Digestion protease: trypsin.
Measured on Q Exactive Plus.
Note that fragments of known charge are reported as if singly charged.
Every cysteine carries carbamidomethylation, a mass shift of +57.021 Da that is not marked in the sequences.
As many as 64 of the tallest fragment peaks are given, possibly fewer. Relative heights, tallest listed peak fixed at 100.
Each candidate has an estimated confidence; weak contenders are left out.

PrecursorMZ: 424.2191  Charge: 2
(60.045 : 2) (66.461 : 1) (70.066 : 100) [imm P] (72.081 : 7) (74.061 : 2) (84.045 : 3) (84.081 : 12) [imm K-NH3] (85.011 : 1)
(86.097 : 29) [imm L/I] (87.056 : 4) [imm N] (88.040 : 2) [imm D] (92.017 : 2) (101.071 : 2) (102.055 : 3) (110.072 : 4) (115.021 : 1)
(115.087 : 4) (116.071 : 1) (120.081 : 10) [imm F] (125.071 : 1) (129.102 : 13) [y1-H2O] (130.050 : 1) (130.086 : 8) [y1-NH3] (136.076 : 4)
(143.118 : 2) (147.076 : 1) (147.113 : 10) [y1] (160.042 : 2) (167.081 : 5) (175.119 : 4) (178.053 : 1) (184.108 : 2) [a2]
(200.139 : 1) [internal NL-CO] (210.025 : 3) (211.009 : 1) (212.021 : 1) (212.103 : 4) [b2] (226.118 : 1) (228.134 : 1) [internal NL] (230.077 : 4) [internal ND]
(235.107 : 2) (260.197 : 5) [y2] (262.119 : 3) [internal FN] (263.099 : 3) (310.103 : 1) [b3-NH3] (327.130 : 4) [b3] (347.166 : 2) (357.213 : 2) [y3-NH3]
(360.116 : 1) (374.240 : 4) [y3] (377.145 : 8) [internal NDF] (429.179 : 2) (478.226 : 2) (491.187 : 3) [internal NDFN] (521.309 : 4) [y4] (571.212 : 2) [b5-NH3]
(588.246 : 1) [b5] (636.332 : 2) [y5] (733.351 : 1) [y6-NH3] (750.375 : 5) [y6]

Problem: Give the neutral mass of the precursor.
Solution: Neutral mass: 846.424 Da; formula: (m/z − 1.00728) × 2.

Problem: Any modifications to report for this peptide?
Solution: No, none.

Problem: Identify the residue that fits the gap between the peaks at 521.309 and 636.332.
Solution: That is a gap of 115.023, so it matches aspartate (D) (residue mass 115.027).

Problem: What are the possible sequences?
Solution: {"PNDFNLK": 0.99}

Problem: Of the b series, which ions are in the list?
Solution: b2, b3 and b5.

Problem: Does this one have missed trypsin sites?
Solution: It has none.